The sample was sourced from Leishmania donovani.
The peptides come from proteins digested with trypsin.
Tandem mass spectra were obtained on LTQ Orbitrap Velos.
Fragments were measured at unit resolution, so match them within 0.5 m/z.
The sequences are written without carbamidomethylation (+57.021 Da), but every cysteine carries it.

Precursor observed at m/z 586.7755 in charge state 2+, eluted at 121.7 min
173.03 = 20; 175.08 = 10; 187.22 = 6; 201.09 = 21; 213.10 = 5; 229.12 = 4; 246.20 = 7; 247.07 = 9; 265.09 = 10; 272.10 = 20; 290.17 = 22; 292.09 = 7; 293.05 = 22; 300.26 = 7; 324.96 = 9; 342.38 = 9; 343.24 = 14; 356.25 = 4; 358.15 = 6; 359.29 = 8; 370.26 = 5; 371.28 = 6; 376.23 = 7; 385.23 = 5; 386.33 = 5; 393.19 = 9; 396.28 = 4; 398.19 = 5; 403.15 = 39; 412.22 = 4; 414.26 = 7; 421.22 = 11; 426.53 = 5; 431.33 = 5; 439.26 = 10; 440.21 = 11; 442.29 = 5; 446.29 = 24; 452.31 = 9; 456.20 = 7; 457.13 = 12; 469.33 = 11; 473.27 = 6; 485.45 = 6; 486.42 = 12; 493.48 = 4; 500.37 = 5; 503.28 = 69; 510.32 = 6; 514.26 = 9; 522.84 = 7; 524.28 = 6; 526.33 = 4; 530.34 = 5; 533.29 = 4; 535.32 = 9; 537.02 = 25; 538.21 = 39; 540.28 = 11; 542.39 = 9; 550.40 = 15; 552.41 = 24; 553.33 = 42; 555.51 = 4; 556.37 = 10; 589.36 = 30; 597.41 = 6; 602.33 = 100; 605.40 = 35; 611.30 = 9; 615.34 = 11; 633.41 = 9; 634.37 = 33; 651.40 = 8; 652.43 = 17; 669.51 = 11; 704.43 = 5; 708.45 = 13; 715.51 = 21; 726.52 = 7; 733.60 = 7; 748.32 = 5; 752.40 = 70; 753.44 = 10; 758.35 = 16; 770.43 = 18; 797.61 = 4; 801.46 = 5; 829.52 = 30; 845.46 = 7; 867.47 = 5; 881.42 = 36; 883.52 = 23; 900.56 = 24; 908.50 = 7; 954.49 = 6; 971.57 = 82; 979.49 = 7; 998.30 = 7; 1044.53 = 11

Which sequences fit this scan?
1. GAYEYWLDR 0.99

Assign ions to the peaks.
y1 = 175.08, y2 = 290.17, b3 = 292.09, y3-H2O = 385.23, a4 = 393.19, y3 or b4-H2O = 403.15, b4 = 421.22, y7++ = 522.84, y4 = 589.36, y5 = 752.40, y5 isotope = 753.44, b6 = 770.43, y6 = 881.42, b7 = 883.52, y7 = 1044.53

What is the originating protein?
Cytochrome c oxidase subunit VI, putative (CGC20_21930, A0A3Q8IE33), residues 116 to 124.

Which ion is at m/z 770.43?
You are looking at b6 at m/z 770.43, which corresponds to the first 6 residues (GAYEYW), charge 1+.

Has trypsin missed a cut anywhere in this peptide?
None.